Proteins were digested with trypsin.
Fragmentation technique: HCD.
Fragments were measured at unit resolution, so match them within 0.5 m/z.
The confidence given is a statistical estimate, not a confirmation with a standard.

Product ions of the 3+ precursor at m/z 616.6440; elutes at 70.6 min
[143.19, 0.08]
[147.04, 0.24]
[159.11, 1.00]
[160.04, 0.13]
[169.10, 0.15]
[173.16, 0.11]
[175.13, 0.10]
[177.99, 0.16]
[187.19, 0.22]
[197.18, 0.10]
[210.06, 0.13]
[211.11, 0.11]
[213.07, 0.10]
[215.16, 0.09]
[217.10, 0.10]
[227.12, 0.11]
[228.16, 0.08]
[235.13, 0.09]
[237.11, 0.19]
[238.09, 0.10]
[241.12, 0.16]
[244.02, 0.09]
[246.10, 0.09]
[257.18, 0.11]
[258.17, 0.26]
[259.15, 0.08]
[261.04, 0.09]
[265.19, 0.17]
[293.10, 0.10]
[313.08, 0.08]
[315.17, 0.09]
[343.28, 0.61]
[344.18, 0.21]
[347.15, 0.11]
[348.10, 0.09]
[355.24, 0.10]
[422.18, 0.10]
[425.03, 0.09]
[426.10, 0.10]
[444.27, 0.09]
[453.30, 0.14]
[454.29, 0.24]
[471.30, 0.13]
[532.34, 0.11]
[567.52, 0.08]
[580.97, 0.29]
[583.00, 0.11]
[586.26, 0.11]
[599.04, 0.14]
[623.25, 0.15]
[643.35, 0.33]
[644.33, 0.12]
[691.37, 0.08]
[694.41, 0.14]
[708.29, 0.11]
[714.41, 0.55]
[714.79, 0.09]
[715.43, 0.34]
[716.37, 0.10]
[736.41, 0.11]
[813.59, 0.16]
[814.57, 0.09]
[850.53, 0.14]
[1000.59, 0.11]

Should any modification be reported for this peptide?
No modifications to list.

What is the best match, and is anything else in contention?
YEENSLIWVAGDQPVK - very high

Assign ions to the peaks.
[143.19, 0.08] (?)
[147.04, 0.24] (y1)
[159.11, 1.00] (W immonium)
[160.04, 0.13] (?)
[169.10, 0.15] (?)
[173.16, 0.11] (?)
[175.13, 0.10] (?)
[177.99, 0.16] (?)
[187.19, 0.22] (?)
[197.18, 0.10] (?)
[210.06, 0.13] (?)
[211.11, 0.11] (?)
[213.07, 0.10] (?)
[215.16, 0.09] (?)
[217.10, 0.10] (?)
[227.12, 0.11] (?)
[228.16, 0.08] (?)
[235.13, 0.09] (?)
[237.11, 0.19] (?)
[238.09, 0.10] (?)
[241.12, 0.16] (?)
[244.02, 0.09] (?)
[246.10, 0.09] (y2)
[257.18, 0.11] (?)
[258.17, 0.26] (?)
[259.15, 0.08] (?)
[261.04, 0.09] (?)
[265.19, 0.17] (a2)
[293.10, 0.10] (b2)
[313.08, 0.08] (?)
[315.17, 0.09] (?)
[343.28, 0.61] (y3)
[344.18, 0.21] (?)
[347.15, 0.11] (?)
[348.10, 0.09] (?)
[355.24, 0.10] (?)
[422.18, 0.10] (b3)
[425.03, 0.09] (?)
[426.10, 0.10] (?)
[444.27, 0.09] (?)
[453.30, 0.14] (y4-H2O)
[454.29, 0.24] (y4-NH3)
[471.30, 0.13] (y4)
[532.34, 0.11] (?)
[567.52, 0.08] (?)
[580.97, 0.29] (?)
[583.00, 0.11] (?)
[586.26, 0.11] (y5)
[599.04, 0.14] (?)
[623.25, 0.15] (b5)
[643.35, 0.33] (y6)
[644.33, 0.12] (y6 13C)
[691.37, 0.08] (?)
[694.41, 0.14] (?)
[708.29, 0.11] (a6)
[714.41, 0.55] (y7)
[714.79, 0.09] (?)
[715.43, 0.34] (?)
[716.37, 0.10] (?)
[736.41, 0.11] (b6)
[813.59, 0.16] (?)
[814.57, 0.09] (?)
[850.53, 0.14] (?)
[1000.59, 0.11] (?)